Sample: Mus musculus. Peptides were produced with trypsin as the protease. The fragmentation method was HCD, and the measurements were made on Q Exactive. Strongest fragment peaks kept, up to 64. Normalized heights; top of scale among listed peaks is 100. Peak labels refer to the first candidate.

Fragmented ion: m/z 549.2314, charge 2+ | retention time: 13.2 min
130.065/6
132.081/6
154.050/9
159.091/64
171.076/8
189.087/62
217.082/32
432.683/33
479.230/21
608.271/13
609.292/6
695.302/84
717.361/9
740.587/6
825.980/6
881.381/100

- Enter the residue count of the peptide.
  Residues: 9.

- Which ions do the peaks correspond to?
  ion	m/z
y4	479.23
y5	608.27
y6	695.30
y7	881.38
b2	217.08
y7-NH3 2+	432.68
a2	189.09
imm(W)	159.09

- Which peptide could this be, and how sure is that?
  #1 SEWSEC[Carbamidomethyl]TAK 0.99